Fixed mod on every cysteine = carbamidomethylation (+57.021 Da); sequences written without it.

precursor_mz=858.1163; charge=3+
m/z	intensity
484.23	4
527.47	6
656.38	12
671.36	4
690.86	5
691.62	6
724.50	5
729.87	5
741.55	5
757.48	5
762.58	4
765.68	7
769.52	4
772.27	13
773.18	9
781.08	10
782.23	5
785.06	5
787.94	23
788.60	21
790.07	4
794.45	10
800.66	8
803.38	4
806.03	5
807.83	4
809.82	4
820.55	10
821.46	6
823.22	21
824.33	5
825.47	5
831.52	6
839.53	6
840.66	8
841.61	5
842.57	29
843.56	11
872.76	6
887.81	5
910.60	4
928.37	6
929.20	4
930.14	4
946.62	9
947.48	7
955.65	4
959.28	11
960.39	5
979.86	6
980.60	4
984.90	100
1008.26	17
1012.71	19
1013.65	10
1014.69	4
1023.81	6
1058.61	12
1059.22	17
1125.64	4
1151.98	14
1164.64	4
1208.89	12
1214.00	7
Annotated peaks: 527.47 is y5, 656.38 is y6 +E, 842.57 is y7 +W, 955.65 is y8 +I, 1012.71 is y9 +G, 1125.64 is y10 +L, 765.68 is y13^2 +M[Oxidation]KE, 823.22 is y14^2 +D, 872.76 is y15^2 +V, 1008.26 is y18^2 +GTL, 1058.61 is y19^2 +T, 1151.98 is y21^2 +GE, 1208.89 is y22^2 +N, 724.50 is b14^2, 781.08 is b15^2 +L, 959.28 is b18^2 +GIW, 1023.81 is b19^2 +E, 910.60 is b10-18, 843.56 is y7+i, 1013.65 is y9+i
Likeliest peptide: GVNGETGTLVDM[Oxidation]KELGIWEPLAVK (prob. 99%)
Mods: oxidation on M12 | Error: +0.6 ppm | Intensity explained: 36% | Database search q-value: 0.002 | Precursor neutral mass: 2571.327 Da | Specificity: one end was not made by the enzyme | Order not shown by the fragments: G1-V2, G4-E5, G7-L9, M12-E14, P20-K24

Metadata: The sample under study is from Homo sapiens. Experimental condition: strain: U1 (HIV-1 infected promonocytic cell line); material: cell lysate, PMA-differentiated monocyte-derived macrophages; treatment: biotinylated cannabidiol bait; extract: streptavidin pull-down, low salt wash (TNE50 + 0.1% NP40). Protease for the digest: trypsin. Spectra from Orbitrap Fusion, fragmentation method CID. Fragments were measured at unit resolution, so match them within 0.5 m/z.